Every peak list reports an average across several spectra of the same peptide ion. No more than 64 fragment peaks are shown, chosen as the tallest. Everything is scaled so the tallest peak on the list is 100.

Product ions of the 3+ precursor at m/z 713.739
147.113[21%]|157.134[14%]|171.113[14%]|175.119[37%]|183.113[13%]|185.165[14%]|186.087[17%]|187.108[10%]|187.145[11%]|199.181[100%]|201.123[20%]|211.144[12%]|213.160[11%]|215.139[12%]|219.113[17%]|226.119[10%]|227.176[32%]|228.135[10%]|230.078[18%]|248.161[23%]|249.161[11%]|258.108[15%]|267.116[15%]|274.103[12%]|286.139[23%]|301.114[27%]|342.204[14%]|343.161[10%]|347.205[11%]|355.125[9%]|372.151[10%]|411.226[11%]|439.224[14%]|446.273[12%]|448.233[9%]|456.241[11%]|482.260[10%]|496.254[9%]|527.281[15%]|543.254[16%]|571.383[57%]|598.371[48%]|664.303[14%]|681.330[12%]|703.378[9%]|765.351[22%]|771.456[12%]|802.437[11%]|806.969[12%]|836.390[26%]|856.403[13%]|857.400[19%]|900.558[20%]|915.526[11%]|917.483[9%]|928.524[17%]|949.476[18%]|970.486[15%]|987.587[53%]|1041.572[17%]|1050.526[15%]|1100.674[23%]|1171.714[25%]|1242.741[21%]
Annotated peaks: 147.11 y1+ +K, 248.16 y2+ +T, 571.38 y5+ +PLI, 900.56 y8+ +G[+15.9949]QK, 987.59 y9+ +S, 1100.67 y10+ +I, 1171.71 y11+ +A, 1242.74 y12+ +A, 771.46 y15++ +ADL, 806.97 y16++ +A, 227.18 b2+ +LL, 342.20 b3+ +D, 456.24 b4+ +N, 527.28 b5+ +A, 439.22 b4-NH3+, 199.18 a2+, 258.11 internal AAD, 301.11 internal DNA, 343.16 internal LDN, 372.15 internal DNAA
Suggested sequence: LLDNAAADLAAISG[+15.9949]QKPLITK 99%
Chemical formula: C94H163N25O31
From protein: Large ribosomal subunit protein uL5 (rplE, P62399)
Protein positions: 49-69
Protein's organism: Escherichia coli
Residues the ladder does not order: A7-L9, G14-K16, P17-I19

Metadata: Species: Escherichia coli. Fragmented using HCD.